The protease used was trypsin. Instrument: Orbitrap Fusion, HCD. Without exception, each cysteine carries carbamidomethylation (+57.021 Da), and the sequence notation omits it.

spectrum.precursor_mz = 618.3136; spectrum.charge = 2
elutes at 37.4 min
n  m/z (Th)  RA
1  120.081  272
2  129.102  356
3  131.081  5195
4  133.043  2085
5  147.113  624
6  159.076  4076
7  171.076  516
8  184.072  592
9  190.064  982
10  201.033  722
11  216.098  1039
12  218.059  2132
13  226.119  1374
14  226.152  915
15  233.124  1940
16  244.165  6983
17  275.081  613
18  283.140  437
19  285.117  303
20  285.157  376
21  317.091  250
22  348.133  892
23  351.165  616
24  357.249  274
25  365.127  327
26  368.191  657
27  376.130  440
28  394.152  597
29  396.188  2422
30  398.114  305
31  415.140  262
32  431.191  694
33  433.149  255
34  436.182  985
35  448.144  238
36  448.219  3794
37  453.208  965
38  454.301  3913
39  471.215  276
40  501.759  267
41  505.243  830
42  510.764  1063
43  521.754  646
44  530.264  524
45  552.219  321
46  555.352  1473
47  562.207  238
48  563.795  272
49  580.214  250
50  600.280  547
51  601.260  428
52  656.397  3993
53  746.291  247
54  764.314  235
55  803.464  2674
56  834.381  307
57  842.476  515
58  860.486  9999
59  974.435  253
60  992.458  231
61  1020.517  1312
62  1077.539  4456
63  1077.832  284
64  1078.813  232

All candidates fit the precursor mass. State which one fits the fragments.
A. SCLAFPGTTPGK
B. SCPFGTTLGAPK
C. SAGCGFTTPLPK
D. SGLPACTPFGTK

Candidate C.

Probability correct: 0.90
Matched peaks: {"y1": 147.11, "y2": 244.17, "y3": 357.25, "y4": 454.30, "y5": 555.35, "y6": 656.40, "y7": 803.46, "y8": 860.49, "y9": 1020.52, "y9++": 510.76, "y10": 1077.54, "b2": 159.08, "b3": 216.10, "b4": 376.13, "b5": 433.15, "b6": 580.21, "b10": 992.46, "y1-H2O": 129.10, "y2-H2O": 226.15, "y8-H2O": 842.48, "y9-H2O++": 501.76, "y10-H2O++": 530.26, "b5-H2O": 415.14, "b6-H2O": 562.21, "b10-H2O": 974.44, "a2": 131.08, "a4": 348.13, "internal GC-CO": 190.06, "internal GC": 218.06, "internal GCG": 275.08, "internal CGF": 365.13, "Imm-F": 120.08, "Imm-C(cam)": 133.04}